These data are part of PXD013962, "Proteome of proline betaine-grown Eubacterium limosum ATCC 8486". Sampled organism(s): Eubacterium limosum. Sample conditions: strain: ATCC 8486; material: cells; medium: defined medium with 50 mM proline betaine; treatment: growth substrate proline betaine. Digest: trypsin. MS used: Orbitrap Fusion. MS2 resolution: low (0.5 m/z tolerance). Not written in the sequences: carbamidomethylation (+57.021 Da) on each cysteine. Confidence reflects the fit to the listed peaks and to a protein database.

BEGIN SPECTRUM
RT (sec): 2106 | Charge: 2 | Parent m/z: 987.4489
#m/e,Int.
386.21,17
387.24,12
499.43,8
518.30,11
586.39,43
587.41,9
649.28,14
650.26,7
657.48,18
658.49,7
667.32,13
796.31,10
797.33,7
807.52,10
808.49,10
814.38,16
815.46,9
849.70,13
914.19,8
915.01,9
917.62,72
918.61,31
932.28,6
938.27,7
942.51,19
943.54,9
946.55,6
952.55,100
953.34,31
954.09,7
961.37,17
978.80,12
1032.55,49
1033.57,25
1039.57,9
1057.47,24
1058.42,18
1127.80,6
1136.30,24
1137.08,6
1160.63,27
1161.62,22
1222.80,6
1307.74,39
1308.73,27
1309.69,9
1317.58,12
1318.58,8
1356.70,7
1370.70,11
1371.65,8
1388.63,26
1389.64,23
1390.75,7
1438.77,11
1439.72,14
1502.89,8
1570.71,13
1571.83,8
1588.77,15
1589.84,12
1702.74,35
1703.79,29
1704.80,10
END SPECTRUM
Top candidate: EFQMMFQDPYASLNPR (99%)
Modifications: none
Calculated monoisotopic mass: 1972.8812 Da
Error: +1.1 ppm
Intensity explained: 69%
Bonds covered: 11 of 15
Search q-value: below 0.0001
Protein: ABC transporter ATP-binding protein (B2M23_13695, A0A1H0VS15)
Residues whose order the peaks leave open: E1-F2, Q3-M4, P9-Y10, P15-R16
Annotation:
917.62 → y8
1032.55 → y9
586.39 → y5
1307.74 → y11
1702.74 → b14
918.61 → y8+i
1703.79 → b14+i
1308.73 → y11+i
1160.63 → y10
1388.63 → b11
1033.57 → y9+i
1057.47 → b8
1389.64 → b11+i
1161.62 → y10+i
942.51 → b7
1058.42 → b8+i
657.48 → y6
386.21 → y3
814.38 → b6
1588.77 → b13
649.28 → b5-H2O
1570.71 → b13-H2O
849.70 → y14²⁺
667.32 → b5
1589.84 → b13+i
978.80 → p-H2O²⁺
1317.58 → b10
1438.77 → y12
1370.70 → b11-H2O
518.30 → b4-H2O
796.31 → b6-H2O
815.46 → b6+i
587.41 → y5+i
943.54 → b7+i
499.43 → y4
1571.83 → b13-H2O+i
914.19 → y15-H2O²⁺
1318.58 → b10+i
658.49 → y6+i